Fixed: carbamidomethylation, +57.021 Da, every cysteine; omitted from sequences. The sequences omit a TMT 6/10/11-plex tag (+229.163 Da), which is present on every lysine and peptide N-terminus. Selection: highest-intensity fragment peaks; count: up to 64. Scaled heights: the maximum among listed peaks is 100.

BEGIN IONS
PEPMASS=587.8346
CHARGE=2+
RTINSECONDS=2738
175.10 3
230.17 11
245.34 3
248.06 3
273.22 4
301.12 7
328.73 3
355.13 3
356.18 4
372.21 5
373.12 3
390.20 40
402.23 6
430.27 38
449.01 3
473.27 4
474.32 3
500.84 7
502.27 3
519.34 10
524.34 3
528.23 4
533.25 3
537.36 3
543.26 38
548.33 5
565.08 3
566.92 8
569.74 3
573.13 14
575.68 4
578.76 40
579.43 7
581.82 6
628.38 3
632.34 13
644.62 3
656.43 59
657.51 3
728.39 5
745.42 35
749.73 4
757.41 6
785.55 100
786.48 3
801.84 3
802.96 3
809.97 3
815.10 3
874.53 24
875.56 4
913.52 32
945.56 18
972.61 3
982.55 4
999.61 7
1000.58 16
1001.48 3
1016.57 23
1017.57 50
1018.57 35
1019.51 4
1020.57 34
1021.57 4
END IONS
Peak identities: y1 +R = 175.10 | y3 +QS = 390.20 | y4 +E = 519.34 | y5 +L = 632.34 | y6 +L = 745.42 | y7 +E = 874.53 | b1 +A = 301.12 | b2 +E = 430.27 | b3 +L = 543.26 | b4 +L = 656.43 | b5 +E = 785.55 | b6 +Q = 913.52 | b7 +S = 1000.58 | y3-H2O = 372.21 | y4-NH3 = 502.27 | y6-NH3 = 728.39 | b7-H2O = 982.55 | a1 = 273.22 | a2 = 402.23 | a4 = 628.38 | a7 = 972.61 | parent-H2O^2 = 578.76 | b4+i = 657.51 | b5+i = 786.48 | y7+i = 875.56 | b7+i = 1001.48
Likeliest peptide: AELLEQSR
Confidence in the match: 99%
Runners-up: none
Formula: C47[13C]4H88N13[15N]O17; Calculated monoisotopic mass: 1173.6556 Da; Share of listed intensity explained: 62%; Cleavages seen: 7 of 7; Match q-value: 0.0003; Source protein: NEDD4-binding protein 1 (N4BP1, O75113); Neutral mass: 1173.655 Da; Residues the ladder does not order: none

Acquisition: Sample organism: Homo sapiens. The sample: fraction: 17. The digestion used trypsin. The instrument was Orbitrap Fusion Lumos, and the fragmentation method was CID. MS2 resolution: low (0.5 m/z tolerance).